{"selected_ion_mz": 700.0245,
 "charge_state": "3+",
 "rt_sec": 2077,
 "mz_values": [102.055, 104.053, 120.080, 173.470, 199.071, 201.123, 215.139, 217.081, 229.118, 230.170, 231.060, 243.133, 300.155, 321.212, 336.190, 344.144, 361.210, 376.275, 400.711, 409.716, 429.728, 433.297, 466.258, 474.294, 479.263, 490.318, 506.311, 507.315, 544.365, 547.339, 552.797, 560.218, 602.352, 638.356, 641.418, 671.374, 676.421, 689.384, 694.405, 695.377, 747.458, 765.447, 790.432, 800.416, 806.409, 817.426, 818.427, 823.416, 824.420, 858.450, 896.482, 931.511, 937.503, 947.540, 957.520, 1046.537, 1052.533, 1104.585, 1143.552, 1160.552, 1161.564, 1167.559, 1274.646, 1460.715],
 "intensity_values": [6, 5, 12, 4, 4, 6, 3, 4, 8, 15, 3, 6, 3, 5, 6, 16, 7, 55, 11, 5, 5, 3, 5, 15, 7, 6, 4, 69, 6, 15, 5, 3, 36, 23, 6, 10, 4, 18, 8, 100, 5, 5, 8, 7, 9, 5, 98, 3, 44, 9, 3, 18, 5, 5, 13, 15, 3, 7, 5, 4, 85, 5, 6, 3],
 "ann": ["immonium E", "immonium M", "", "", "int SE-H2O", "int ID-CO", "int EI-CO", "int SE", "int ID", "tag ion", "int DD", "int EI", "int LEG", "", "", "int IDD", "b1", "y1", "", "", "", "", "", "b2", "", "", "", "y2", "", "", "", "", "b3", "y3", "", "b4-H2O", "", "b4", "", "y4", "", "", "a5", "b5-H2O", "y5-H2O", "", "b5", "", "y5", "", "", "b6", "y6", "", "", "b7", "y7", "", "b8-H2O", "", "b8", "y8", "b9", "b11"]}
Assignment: [TMT6plex]-MIQSEIDDLEGMMK[TMT6plex] (confidence 0.99)
Modifications: a TMT 6/10/11-plex tag on the N-terminus and a TMT 6/10/11-plex tag on K14; Molecular formula: C83[13C]8H154N18[15N]2O29S3; Calculated mass: 2097.0562 Da; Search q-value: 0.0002; Taxon: Chaetomium thermophilum; Measured neutral mass: 2097.052 Da; Order not fixed by the main ion series: none

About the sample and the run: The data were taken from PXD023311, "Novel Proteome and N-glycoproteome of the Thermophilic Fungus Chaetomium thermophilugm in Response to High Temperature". The sample comes from Thermochaetoides thermophila. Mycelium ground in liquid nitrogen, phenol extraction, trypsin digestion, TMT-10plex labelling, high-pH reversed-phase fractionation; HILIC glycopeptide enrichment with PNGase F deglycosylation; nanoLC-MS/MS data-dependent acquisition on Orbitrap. The sample: strain: CGMCC 3.17990; material: mycelium; medium: CCM medium; time: 3 days growth; temperature: 30, 50 and 55 °C mixed in one TMT set; fraction: 10. For digestion, trypsin was used. For these measurements the instrument was Q Exactive Plus and fragmentation was done by HCD.